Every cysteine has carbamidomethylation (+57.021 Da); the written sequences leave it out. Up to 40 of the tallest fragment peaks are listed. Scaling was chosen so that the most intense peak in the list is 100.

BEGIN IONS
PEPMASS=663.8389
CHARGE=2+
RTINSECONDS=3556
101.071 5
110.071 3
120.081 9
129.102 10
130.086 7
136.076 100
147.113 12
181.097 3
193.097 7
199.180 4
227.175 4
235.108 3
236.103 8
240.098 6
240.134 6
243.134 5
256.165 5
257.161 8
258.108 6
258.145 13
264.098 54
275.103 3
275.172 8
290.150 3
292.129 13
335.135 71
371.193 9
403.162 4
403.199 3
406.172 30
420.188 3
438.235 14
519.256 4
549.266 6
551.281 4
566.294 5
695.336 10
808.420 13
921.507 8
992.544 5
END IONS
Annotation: 101.07 Q immonium; 129.10 y_1-18; 130.09 y_1-17; 136.08 Y immonium; 147.11 y_1; 199.18 int. LL-28; 227.18 int. LL; 235.11 int. YA; 236.10 a_2; 240.10 int. EQ-18; 243.13 int. LE; 256.17 int. AAL; 257.16 y_2-18; 258.11 int. EQ; 258.15 y_2-17; 264.10 b_2; 275.17 y_2; 292.13 int. QY; 335.14 b_3; 371.19 int. LEQ; 406.17 b_4; 420.19 int. QYQ; 438.24 y_3; 519.26 b_5; 549.27 y_4-17; 566.29 y_4; 695.34 y_5; 808.42 y_6; 921.51 y_7; 992.54 y_8
Candidate: [Carbamyl]-GYAALLEQYQK 99%
Modified residues: carbamylation on the N-terminus; Molecular formula: C60H91N15O19; Explained intensity: 91%; Neutral mass: 1325.663 Da; Residues the ladder does not order: G1-Y2

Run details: The origin of the sample is Homo sapiens. The sample: clinical group: histologically normal; time: adult; material: CD4+ T cells; extract: basic reversed-phase peptide fractionation; method: basic reversed-phase fractionation, LTQ Orbitrap Velos; fraction: 12. Fragment ions were generated by HCD.